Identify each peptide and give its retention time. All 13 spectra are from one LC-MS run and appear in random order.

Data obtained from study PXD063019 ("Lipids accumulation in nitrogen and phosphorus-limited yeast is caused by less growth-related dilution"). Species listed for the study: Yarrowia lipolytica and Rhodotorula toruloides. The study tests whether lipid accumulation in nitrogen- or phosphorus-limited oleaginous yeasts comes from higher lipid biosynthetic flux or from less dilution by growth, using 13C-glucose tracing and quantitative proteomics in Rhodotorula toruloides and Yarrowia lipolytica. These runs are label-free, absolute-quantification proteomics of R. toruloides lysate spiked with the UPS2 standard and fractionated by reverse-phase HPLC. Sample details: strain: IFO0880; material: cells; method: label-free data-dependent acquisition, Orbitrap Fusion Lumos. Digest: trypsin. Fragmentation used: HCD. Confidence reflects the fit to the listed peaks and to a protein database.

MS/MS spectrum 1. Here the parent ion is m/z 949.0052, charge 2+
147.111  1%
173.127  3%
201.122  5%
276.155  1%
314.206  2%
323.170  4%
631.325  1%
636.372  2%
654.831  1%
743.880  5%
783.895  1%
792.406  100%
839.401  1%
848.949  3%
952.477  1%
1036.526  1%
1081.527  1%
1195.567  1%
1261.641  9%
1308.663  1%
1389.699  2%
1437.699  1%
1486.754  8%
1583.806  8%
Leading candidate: SLLPPGAPQYQLENLEK, secure, 99%
Peak identities:
147.111  1% y1
173.127  3% a2
201.122  5% b2
276.155  1% y2
314.206  2% b3
323.170  4% internal-PPGA
631.325  1% y10 2+
636.372  2% b7
654.831  1% none
743.880  5% y13 2+
783.895  1% y14-NH3 2+
792.406  100% y14 2+
839.401  1% none
848.949  3% y15 2+
952.477  1% none
1036.526  1% y8
1081.527  1% none
1195.567  1% none
1261.641  9% y10
1308.663  1% none
1389.699  2% y12
1437.699  1% none
1486.754  8% y13
1583.806  8% y14
Retention time: 72.0 min

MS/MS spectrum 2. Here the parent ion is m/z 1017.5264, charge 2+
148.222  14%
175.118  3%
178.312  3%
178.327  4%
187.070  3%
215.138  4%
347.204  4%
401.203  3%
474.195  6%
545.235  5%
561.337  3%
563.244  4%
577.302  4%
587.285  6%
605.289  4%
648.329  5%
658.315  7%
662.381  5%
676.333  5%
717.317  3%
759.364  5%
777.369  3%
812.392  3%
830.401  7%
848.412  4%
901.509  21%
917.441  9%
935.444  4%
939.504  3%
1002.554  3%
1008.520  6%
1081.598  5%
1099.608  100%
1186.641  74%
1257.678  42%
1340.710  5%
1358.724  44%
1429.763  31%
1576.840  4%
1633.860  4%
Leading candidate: LTGEGFATASPTPAATTLATR, secure, 99%
Peak identities:
148.222  14% none
175.118  3% y1
178.312  3% none
178.327  4% none
187.070  3% internal-GE
215.138  4% b2
347.204  4% y3
401.203  3% b4
474.195  6% none
545.235  5% none
561.337  3% y5
563.244  4% none
577.302  4% none
587.285  6% b6-H2O
605.289  4% b6
648.329  5% a7
658.315  7% b7-H2O
662.381  5% y6
676.333  5% b7
717.317  3% none
759.364  5% b8-H2O
777.369  3% b8
812.392  3% none
830.401  7% b9-H2O
848.412  4% b9
901.509  21% y9
917.441  9% b10-H2O
935.444  4% b10
939.504  3% none
1002.554  3% y10
1008.520  6% precursor-H2O 2+
1081.598  5% y11-H2O
1099.608  100% y11
1186.641  74% y12
1257.678  42% y13
1340.710  5% y14-H2O
1358.724  44% y14
1429.763  31% y15
1576.840  4% y16
1633.860  4% y17
Retention time: 57.3 min

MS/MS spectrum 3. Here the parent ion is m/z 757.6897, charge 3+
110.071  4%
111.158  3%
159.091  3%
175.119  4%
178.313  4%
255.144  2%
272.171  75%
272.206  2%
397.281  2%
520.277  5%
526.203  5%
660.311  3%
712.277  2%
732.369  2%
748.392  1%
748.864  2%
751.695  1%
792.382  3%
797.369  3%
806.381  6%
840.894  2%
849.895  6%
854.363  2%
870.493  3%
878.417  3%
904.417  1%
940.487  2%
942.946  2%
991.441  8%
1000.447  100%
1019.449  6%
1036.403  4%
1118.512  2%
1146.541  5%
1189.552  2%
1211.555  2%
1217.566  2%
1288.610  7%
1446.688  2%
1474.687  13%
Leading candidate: DEFLARPTTDAAWHSWDPR, secure, 99%
Peak identities:
110.071  4% Imm-H
111.158  3% none
159.091  3% Imm-W
175.119  4% y1
178.313  4% none
255.144  2% y2-NH3
272.171  75% y2
272.206  2% none
397.281  2% none
520.277  5% none
526.203  5% internal-HSWD
660.311  3% y5
712.277  2% none
732.369  2% b6
748.392  1% none
748.864  2% none
751.695  1% precursor-H2O 3+
792.382  3% none
797.369  3% y6
806.381  6% b14 2+
840.894  2% b15-H2O 2+
849.895  6% b15 2+
854.363  2% none
870.493  3% none
878.417  3% none
904.417  1% none
940.487  2% none
942.946  2% b16 2+
991.441  8% b17-H2O 2+
1000.447  100% b17 2+
1019.449  6% none
1036.403  4% none
1118.512  2% none
1146.541  5% b10
1189.552  2% none
1211.555  2% none
1217.566  2% b11
1288.610  7% b12
1446.688  2% none
1474.687  13% b13
Retention time: 63.0 min

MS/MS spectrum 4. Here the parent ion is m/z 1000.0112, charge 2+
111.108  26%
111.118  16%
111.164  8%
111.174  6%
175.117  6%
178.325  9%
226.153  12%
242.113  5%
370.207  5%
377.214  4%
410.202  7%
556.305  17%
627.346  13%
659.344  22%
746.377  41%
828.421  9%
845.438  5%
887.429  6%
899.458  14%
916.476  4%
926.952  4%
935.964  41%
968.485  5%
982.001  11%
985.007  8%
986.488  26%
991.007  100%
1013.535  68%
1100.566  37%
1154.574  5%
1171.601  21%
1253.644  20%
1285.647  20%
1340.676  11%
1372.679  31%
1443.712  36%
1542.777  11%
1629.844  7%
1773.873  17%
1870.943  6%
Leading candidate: KPGSSVASNASPAVSPANTTR, secure, 99%
Peak identities:
111.108  26% none
111.118  16% none
111.164  8% none
111.174  6% none
175.117  6% y1
178.325  9% none
226.153  12% b2
242.113  5% internal-PGS
370.207  5% b4
377.214  4% y3
410.202  7% none
556.305  17% b6
627.346  13% b7
659.344  22% y6
746.377  41% y7
828.421  9% b9
845.438  5% y8
887.429  6% y19 2+
899.458  14% b10
916.476  4% y9
926.952  4% y20-H2O 2+
935.964  41% y20 2+
968.485  5% b11-H2O
982.001  11% none
985.007  8% none
986.488  26% b11
991.007  100% precursor-H2O 2+
1013.535  68% y10
1100.566  37% y11
1154.574  5% b13
1171.601  21% y12
1253.644  20% b14
1285.647  20% y13
1340.676  11% b15
1372.679  31% y14
1443.712  36% y15
1542.777  11% y16
1629.844  7% none
1773.873  17% y19
1870.943  6% y20
Retention time: 26.1 min

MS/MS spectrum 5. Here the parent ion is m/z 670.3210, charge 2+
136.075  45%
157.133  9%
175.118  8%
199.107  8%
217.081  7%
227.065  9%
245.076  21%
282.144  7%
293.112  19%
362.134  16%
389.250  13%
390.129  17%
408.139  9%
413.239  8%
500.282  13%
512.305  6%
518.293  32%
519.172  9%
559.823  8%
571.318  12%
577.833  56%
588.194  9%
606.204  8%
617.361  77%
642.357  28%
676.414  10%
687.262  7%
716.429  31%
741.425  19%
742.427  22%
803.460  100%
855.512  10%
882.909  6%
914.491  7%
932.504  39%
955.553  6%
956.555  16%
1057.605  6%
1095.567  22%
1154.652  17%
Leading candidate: EDYESVVETLR, secure, 99%
Peak identities:
136.075  45% Imm-Y
157.133  9% none
175.118  8% y1
199.107  8% none
217.081  7% a2
227.065  9% b2-H2O
245.076  21% b2
282.144  7% none
293.112  19% internal-YE
362.134  16% none
389.250  13% y3
390.129  17% b3-H2O
408.139  9% b3
413.239  8% none
500.282  13% y4-H2O
512.305  6% none
518.293  32% y4
519.172  9% b4-H2O
559.823  8% none
571.318  12% none
577.833  56% none
588.194  9% none
606.204  8% b5-H2O
617.361  77% y5
642.357  28% none
676.414  10% none
687.262  7% none
716.429  31% y6
741.425  19% none
742.427  22% none
803.460  100% y7
855.512  10% none
882.909  6% none
914.491  7% y8-H2O
932.504  39% y8
955.553  6% none
956.555  16% none
1057.605  6% none
1095.567  22% y9
1154.652  17% none
Retention time: 59.9 min

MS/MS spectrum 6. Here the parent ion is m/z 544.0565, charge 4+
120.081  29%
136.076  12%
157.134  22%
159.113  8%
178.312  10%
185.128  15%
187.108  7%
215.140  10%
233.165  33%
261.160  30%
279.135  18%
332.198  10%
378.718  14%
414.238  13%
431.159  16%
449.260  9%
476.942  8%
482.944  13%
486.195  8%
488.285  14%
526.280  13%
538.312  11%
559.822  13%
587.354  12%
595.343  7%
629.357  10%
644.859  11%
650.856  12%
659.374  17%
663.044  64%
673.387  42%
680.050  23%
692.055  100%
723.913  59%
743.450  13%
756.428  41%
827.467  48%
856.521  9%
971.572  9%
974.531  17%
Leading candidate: VSTERIAVQAFDIVQRVNK, secure, 99%
Peak identities:
120.081  29% Imm-F
136.076  12% none
157.134  22% internal-IA-CO
159.113  8% a2
178.312  10% none
185.128  15% internal-IA
187.108  7% b2
215.140  10% none
233.165  33% none
261.160  30% y2
279.135  18% none
332.198  10% none
378.718  14% none
414.238  13% none
431.159  16% none
449.260  9% none
476.942  8% none
482.944  13% none
486.195  8% none
488.285  14% none
526.280  13% none
538.312  11% none
559.822  13% y9 2+
587.354  12% none
595.343  7% y10 2+
629.357  10% y16 3+
644.859  11% none
650.856  12% y11-NH3 2+
659.374  17% y11 2+
663.044  64% y17 3+
673.387  42% none
680.050  23% none
692.055  100% y18 3+
723.913  59% none
743.450  13% y6
756.428  41% b14-H2O 2+
827.467  48% none
856.521  9% y7
971.572  9% y8
974.531  17% none
Retention time: 69.2 min

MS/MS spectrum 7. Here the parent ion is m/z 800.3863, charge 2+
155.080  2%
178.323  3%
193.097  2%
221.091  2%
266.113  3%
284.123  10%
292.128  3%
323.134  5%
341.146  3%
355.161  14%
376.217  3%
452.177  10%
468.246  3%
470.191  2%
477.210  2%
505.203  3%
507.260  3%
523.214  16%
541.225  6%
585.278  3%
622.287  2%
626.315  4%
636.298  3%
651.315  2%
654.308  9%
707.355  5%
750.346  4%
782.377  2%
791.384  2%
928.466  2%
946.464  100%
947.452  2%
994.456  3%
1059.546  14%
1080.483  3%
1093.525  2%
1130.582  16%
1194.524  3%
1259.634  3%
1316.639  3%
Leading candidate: EGPGEAIPVQDMTGAK, secure, 99%
Peak identities:
155.080  2% internal-GP
178.323  3% none
193.097  2% none
221.091  2% none
266.113  3% b3-H2O
284.123  10% b3
292.128  3% none
323.134  5% b4-H2O
341.146  3% b4
355.161  14% internal-PGEA
376.217  3% y4
452.177  10% b5-H2O
468.246  3% internal-PGEAI
470.191  2% b5
477.210  2% none
505.203  3% none
507.260  3% y5
523.214  16% b6-H2O
541.225  6% b6
585.278  3% none
622.287  2% y6
626.315  4% a7
636.298  3% b7-H2O
651.315  2% none
654.308  9% b7
707.355  5% y14 2+
750.346  4% y7
782.377  2% none
791.384  2% precursor-H2O 2+
928.466  2% y9-H2O
946.464  100% y9
947.452  2% none
994.456  3% none
1059.546  14% y10
1080.483  3% none
1093.525  2% b11
1130.582  16% y11
1194.524  3% none
1259.634  3% y12
1316.639  3% y13
Retention time: 51.4 min

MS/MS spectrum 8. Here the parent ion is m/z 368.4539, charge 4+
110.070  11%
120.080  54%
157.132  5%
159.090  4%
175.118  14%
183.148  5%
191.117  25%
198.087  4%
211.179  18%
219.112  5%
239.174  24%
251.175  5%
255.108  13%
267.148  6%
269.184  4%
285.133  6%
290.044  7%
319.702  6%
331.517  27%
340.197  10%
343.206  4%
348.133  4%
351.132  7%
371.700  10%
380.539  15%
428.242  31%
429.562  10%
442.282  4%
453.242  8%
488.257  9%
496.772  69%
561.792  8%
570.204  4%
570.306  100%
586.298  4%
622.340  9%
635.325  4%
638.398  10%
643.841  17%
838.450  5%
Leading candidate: LAFFHLRENPAR, secure, 99%
Peak identities:
110.070  11% Imm-H
120.080  54% Imm-F
157.132  5% a2
159.090  4% none
175.118  14% y1
183.148  5% none
191.117  25% internal-AF-CO
198.087  4% none
211.179  18% none
219.112  5% internal-AF
239.174  24% none
251.175  5% none
255.108  13% none
267.148  6% none
269.184  4% none
285.133  6% y5-NH3 2+
290.044  7% none
319.702  6% none
331.517  27% y8 3+
340.197  10% none
343.206  4% y3
348.133  4% none
351.132  7% none
371.700  10% y6 2+
380.539  15% y9 3+
428.242  31% y7 2+
429.562  10% y10 3+
442.282  4% none
453.242  8% y11 3+
488.257  9% y8-NH3 2+
496.772  69% y8 2+
561.792  8% y9-NH3 2+
570.204  4% none
570.306  100% y9 2+
586.298  4% y5
622.340  9% none
635.325  4% y10-NH3 2+
638.398  10% none
643.841  17% y10 2+
838.450  5% y7-NH3
Retention time: 49.5 min

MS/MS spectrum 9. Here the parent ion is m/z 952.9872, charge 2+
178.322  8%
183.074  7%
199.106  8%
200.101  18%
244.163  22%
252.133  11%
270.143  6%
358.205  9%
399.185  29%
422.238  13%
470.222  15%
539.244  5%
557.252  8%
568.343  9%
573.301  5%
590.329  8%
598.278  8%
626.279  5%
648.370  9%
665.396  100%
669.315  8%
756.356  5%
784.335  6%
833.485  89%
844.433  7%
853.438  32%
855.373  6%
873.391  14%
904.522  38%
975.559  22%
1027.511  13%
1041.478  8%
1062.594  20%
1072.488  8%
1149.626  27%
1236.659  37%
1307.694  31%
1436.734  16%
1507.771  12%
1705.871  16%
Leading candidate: AQPTAEASSSAAPAPPLNPK, secure, 99%
Peak identities:
178.322  8% none
183.074  7% b2-NH3
199.106  8% internal-PT
200.101  18% b2
244.163  22% y2
252.133  11% internal-PTA-H2O
270.143  6% internal-PTA
358.205  9% y3
399.185  29% internal-PTAE
422.238  13% internal-PPLN
470.222  15% internal-PTAEA
539.244  5% none
557.252  8% internal-PTAEAS
568.343  9% y5
573.301  5% none
590.329  8% internal-PAPPLN
598.278  8% b6
626.279  5% none
648.370  9% y6-NH3
665.396  100% y6
669.315  8% b7
756.356  5% b8
784.335  6% none
833.485  89% y8
844.433  7% y18-H2O 2+
853.438  32% y18 2+
855.373  6% none
873.391  14% none
904.522  38% y9
975.559  22% y10
1027.511  13% none
1041.478  8% none
1062.594  20% y11
1072.488  8% b12
1149.626  27% y12
1236.659  37% y13
1307.694  31% y14
1436.734  16% y15
1507.771  12% y16
1705.871  16% y18
Retention time: 40.2 min

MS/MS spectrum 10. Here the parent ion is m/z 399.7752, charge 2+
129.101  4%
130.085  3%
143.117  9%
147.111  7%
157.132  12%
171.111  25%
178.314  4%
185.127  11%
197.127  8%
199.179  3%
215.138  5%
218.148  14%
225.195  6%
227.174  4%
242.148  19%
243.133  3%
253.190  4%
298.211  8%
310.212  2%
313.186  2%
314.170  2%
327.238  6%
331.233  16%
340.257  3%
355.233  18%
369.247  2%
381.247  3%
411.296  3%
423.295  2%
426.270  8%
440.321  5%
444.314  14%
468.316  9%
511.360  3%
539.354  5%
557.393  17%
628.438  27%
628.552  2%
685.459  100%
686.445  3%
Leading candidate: LGALLLAK, secure, 99%
Peak identities:
129.101  4% y1-H2O
130.085  3% y1-NH3
143.117  9% a2
147.111  7% y1
157.132  12% internal-AL-CO
171.111  25% b2
178.314  4% none
185.127  11% internal-AL
197.127  8% none
199.179  3% internal-LL-CO
215.138  5% none
218.148  14% y2
225.195  6% none
227.174  4% internal-LL
242.148  19% b3
243.133  3% none
253.190  4% none
298.211  8% internal-ALL
310.212  2% none
313.186  2% none
314.170  2% none
327.238  6% a4
331.233  16% y3
340.257  3% internal-LLL
355.233  18% b4
369.247  2% none
381.247  3% none
411.296  3% internal-ALLL
423.295  2% none
426.270  8% none
440.321  5% a5
444.314  14% y4
468.316  9% b5
511.360  3% none
539.354  5% none
557.393  17% y5
628.438  27% y6
628.552  2% none
685.459  100% y7
686.445  3% none
Retention time: 57.1 min

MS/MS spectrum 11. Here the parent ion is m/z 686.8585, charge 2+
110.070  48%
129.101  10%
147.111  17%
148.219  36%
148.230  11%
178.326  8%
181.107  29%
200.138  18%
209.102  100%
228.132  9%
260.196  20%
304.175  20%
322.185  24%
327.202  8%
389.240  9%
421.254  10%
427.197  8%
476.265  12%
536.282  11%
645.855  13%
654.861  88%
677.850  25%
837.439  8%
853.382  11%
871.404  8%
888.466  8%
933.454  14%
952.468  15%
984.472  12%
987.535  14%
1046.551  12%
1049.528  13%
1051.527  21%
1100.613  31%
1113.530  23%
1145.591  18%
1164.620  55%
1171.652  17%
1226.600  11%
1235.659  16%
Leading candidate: HALVDM[+15.9949]STIELK, secure, 99%
Peak identities:
110.070  48% Imm-H
129.101  10% y1-H2O
147.111  17% y1
148.219  36% none
148.230  11% none
178.326  8% none
181.107  29% a2
200.138  18% none
209.102  100% b2
228.132  9% none
260.196  20% y2
304.175  20% b3-H2O
322.185  24% b3
327.202  8% none
389.240  9% y3
421.254  10% b4
427.197  8% b8-H2O 2+
476.265  12% none
536.282  11% b5
645.855  13% none
654.861  88% precursor-CH4SO 2+
677.850  25% precursor-H2O 2+
837.439  8% y7
853.382  11% b8-H2O
871.404  8% b8
888.466  8% y8-CH4SO
933.454  14% none
952.468  15% y8
984.472  12% b9
987.535  14% y9-CH4SO
1046.551  12% none
1049.528  13% b10-CH4SO
1051.527  21% y9
1100.613  31% y10-CH4SO
1113.530  23% b10
1145.591  18% none
1164.620  55% y10
1171.652  17% y11-CH4SO
1226.600  11% b11
1235.659  16% y11
Retention time: 62.0 min

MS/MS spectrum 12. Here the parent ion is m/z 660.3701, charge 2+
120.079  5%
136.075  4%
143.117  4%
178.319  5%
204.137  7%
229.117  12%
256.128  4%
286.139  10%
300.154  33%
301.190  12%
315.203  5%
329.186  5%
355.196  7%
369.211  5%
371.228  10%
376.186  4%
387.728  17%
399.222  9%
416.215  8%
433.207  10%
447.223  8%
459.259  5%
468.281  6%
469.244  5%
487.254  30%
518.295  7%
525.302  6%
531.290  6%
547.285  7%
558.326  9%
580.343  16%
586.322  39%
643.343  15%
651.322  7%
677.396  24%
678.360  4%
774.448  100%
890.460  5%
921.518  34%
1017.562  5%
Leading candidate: IDAVFPPPPAAPK, secure, 99%
Peak identities:
120.079  5% Imm-F
136.075  4% none
143.117  4% none
178.319  5% none
204.137  7% none
229.117  12% b2
256.128  4% none
286.139  10% internal-DAV
300.154  33% b3
301.190  12% none
315.203  5% y3
329.186  5% none
355.196  7% none
369.211  5% y4-NH3
371.228  10% a4
376.186  4% none
387.728  17% y8 2+
399.222  9% b4
416.215  8% none
433.207  10% internal-DAVF
447.223  8% none
459.259  5% none
468.281  6% none
469.244  5% none
487.254  30% none
518.295  7% none
525.302  6% none
531.290  6% internal-PPPPAA
547.285  7% none
558.326  9% none
580.343  16% y6
586.322  39% none
643.343  15% b6
651.322  7% none
677.396  24% y7
678.360  4% none
774.448  100% y8
890.460  5% none
921.518  34% y9
1017.562  5% none
Retention time: 59.3 min

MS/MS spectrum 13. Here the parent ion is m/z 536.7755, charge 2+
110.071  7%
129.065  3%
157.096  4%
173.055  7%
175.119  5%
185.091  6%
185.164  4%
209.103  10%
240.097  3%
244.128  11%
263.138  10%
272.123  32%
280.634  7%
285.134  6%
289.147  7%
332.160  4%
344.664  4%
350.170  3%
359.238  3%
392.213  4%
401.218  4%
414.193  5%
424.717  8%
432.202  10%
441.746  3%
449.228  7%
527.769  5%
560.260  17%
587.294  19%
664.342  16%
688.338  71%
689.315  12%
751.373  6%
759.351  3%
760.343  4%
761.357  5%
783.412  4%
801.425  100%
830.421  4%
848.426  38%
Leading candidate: DGVLTC[+125.0477]AIR, secure, 99%
Peak identities:
110.071  7% none
129.065  3% none
157.096  4% internal-GV
173.055  7% b2
175.119  5% y1
185.091  6% none
185.164  4% none
209.103  10% none
240.097  3% none
244.128  11% a3
263.138  10% none
272.123  32% b3
280.634  7% none
285.134  6% none
289.147  7% none
332.160  4% none
344.664  4% none
350.170  3% none
359.238  3% y3
392.213  4% y6-H2O 2+
401.218  4% y6 2+
414.193  5% none
424.717  8% none
432.202  10% none
441.746  3% y7-H2O 2+
449.228  7% none
527.769  5% precursor-H2O 2+
560.260  17% none
587.294  19% y4
664.342  16% none
688.338  71% y5
689.315  12% none
751.373  6% none
759.351  3% none
760.343  4% none
761.357  5% none
783.412  4% y6-H2O
801.425  100% y6
830.421  4% none
848.426  38% none
Likely co-fragmented peptide: HFFQQAPSPSFWK [z=3] - b2 285.13, b3 432.20, b4 560.26, y5 664.34, y6 751.37, b6 759.35, y7 848.43
Retention time: 63.9 min